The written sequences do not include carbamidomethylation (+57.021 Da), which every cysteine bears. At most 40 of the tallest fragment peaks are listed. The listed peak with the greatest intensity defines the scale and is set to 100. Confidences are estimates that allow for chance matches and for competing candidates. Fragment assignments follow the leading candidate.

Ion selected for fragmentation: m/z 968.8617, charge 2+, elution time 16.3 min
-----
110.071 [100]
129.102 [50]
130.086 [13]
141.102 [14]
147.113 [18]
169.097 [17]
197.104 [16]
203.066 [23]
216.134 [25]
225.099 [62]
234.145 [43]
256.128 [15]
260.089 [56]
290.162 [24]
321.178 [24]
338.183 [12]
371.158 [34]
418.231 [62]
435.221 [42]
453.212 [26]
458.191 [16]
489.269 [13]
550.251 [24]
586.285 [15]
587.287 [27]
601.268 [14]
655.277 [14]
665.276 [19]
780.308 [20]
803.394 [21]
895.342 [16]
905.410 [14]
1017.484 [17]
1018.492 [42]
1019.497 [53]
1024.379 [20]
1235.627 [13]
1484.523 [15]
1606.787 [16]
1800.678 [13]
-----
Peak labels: 147.113 y1 +K; 234.145 y2 +S; 321.178 y3 +S; 435.221 y5 +GG; 550.251 y6 +D; 665.276 y7 +D; 780.308 y8 +D; 895.342 y9 +D; 1024.379 y10 +E; 1484.523 y14; 225.099 b2 +HS; 338.183 b3 +L; 453.212 b4 +D; 655.277 b6 +SD; 129.102 y1-H2O; 130.086 y1-NH3; 216.134 y2-H2O; 197.104 a2; 203.066 int(DS); 110.071 immonium H
Best candidate: HSLDSDEEEDDDDGGSSK, 99%
Theoretical neutral mass: 1935.7090 Da | Error: -0.1 ppm | Intensity explained: 54% | Observed mass: 1935.709 Da | Order not fixed by the main ion series: H1-S2, S5-D6

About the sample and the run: Material from Homo sapiens was analysed. Recorded for this sample: strain: HEK293T; material: cells; genotype: control vector; treatment: control (empty vector); extract: anti-Flag immunoprecipitation. Cleaved with trypsin. Spectra were acquired by HCD fragmentation; the instrument was Orbitrap Fusion Lumos.